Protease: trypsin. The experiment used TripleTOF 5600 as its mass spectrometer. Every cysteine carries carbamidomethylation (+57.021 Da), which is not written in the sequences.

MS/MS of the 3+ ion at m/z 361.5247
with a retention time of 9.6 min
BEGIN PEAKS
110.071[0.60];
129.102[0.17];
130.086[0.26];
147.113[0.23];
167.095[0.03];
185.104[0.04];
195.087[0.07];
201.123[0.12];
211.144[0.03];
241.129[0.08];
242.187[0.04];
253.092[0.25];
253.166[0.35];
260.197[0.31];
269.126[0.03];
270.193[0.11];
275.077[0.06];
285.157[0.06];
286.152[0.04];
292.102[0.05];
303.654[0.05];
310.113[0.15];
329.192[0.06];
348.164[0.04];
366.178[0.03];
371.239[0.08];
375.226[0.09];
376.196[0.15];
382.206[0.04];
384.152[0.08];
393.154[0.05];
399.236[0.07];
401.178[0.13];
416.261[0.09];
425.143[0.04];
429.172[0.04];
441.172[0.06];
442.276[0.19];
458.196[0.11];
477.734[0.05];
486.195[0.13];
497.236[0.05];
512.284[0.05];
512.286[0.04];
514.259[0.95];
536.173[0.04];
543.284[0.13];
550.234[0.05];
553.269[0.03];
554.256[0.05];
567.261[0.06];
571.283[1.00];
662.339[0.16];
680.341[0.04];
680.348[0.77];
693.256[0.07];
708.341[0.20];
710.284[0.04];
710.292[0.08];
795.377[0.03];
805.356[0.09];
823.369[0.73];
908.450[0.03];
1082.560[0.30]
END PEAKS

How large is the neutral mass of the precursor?
Computed: 1081.552 Da. Method: (m/z − 1.00728) × 3.

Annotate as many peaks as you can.
* 110.071 = imm. H
* 129.102 = y1-H2O
* 130.086 = y1-NH3
* 147.113 = y1
* 167.095 = internal GH-CO
* 195.087 = internal GH
* 242.187 = y2-H2O
* 253.092 = internal HD
* 253.166 = b2-NH3
* 260.197 = y2
* 270.193 = b2
* 285.157 = y5²⁺
* 286.152 = internal RE
* 310.113 = internal DGH
* 366.178 = internal HDI
* 371.239 = a3
* 375.226 = y3
* 382.206 = b3-NH3
* 399.236 = b3
* 401.178 = internal RED
* 425.143 = internal DGHD
* 458.196 = internal REDG
* 497.236 = b4-NH3
* 512.284 = y4
* 514.259 = b4
* 553.269 = b5-H2O
* 554.256 = b5-NH3
* 571.283 = b5
* 680.348 = a6
* 708.341 = b6
* 795.377 = a7
* 805.356 = b7-H2O
* 823.369 = b7
* 1082.560 = p

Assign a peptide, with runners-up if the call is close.
- IREDGHDIK - 0.99

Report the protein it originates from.
Kazal-like domain-containing protein (SPINK2, G1T8U1), residues 69 to 77.